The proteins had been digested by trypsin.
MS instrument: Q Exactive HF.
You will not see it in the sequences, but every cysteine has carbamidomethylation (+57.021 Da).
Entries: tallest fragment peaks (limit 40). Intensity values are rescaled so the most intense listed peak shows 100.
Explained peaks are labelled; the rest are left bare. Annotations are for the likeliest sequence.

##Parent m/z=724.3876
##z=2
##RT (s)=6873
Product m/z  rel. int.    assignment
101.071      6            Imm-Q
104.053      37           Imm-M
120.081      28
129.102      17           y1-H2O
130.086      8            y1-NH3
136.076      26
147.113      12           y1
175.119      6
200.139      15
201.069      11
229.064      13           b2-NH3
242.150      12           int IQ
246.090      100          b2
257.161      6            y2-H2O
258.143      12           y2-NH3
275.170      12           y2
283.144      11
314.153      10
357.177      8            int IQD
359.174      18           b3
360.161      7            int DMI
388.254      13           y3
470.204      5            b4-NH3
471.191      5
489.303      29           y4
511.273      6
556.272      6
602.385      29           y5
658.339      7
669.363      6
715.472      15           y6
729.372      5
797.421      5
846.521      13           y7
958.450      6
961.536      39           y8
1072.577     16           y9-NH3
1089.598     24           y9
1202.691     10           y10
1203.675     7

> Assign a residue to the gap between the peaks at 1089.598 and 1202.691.
With a residue mass of 113.084, leucine or isoleucine (L/I) matches the gap of 113.093.

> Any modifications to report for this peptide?
No, there is none to report.

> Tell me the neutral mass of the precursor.
M = (m/z − 1.00728) × 2 = 1446.761 Da.

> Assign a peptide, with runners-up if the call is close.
{"MNIQDMILTLQK": "very strong"}

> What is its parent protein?
Glycine--tRNA ligase alpha subunit (glyQ, A0ABM5LYU9), residues 1 to 12.

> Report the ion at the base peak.
At m/z 246.090: b2, corresponding to the first 2 residues (MN), charge 1+.

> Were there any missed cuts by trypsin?
Zero.

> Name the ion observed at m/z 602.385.
The ion observed at m/z 602.385 is y5. It represents the last 5 residues (LTLQK), charge 1+.